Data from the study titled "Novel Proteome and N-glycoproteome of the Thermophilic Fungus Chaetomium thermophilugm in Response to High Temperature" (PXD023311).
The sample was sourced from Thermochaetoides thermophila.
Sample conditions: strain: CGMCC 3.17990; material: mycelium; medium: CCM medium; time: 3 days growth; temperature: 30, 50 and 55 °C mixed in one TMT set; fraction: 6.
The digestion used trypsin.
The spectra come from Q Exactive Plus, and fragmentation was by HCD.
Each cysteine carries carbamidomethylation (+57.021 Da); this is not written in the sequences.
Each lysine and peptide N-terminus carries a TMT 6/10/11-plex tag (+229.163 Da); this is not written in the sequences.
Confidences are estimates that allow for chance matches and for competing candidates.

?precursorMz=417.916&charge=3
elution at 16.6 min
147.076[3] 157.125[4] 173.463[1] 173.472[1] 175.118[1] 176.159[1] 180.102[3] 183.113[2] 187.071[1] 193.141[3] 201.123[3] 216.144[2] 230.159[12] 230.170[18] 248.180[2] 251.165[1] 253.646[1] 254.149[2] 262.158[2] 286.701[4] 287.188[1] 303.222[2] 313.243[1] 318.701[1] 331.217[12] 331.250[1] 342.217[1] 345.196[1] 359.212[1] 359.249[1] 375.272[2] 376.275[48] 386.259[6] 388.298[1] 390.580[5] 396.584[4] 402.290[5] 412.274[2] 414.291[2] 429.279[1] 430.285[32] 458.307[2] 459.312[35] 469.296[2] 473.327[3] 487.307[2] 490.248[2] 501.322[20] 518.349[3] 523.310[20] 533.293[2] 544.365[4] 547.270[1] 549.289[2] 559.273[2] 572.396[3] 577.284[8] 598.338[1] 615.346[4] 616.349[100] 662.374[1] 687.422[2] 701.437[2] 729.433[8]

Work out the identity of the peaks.
187.071,AD internal
230.159,y2-CH4SO^2+
230.170,cleaved tag
253.646,y2-NH3^2+
262.158,y2^2+
286.701,y3-CH4SO^2+
303.222,a1
318.701,y3^2+
331.217,b1
359.249,y1-NH3
376.275,y1
396.584,precursor-CH4SO^3+
402.290,a2
412.274,b2-H2O
430.285,b2
459.312,y2-CH4SO
473.327,a3
501.322,b3
523.310,y2
572.396,y3-CH4SO
598.338,b4-H2O
616.349,b4
687.422,y4-CH4SO
701.437,a5
729.433,b5

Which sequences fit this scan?
TVADLM[+15.9949]K, 99%